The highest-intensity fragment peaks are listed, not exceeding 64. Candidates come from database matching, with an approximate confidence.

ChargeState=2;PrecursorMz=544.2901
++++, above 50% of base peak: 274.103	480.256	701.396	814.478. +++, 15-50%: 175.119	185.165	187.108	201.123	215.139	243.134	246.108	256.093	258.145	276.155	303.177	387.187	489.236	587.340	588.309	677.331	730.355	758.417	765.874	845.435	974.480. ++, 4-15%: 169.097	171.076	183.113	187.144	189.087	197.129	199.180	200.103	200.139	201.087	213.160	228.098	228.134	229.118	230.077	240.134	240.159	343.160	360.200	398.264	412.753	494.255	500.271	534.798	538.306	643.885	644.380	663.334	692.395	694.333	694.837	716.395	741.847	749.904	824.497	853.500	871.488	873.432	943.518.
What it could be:
1. [Carbamidomethyl]-SELLVEQGR - leaning
2. SE[Carbamidomethyl]LLVEQGR - doubtful
These differ only in where the modification sits.
Species: Homo sapiens
Measured neutral mass: 1086.566 Da
Peak assignments (best match):
175.119: y1
246.108: a2
256.093: b2-H2O
274.103: b2
360.200: y3
387.187: b3
489.236: y4
500.271: b4
588.309: y5
701.396: y6
814.478: y7
943.518: y8

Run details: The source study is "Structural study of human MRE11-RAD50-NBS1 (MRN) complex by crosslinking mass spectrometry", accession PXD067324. The material is from Homo sapiens. Sample details: material: purified recombinant MRN complex with ATM and DNA; strain: Expi293F (expression host); treatment: BS3 crosslinking with 80 bp dsDNA, ATP and ATM; extract: in-gel trypsin digest. Digested with trypsin. Instrument of acquisition: Orbitrap Exploris 480. Fragments with a clear isotope pattern were recalculated as singly charged ions.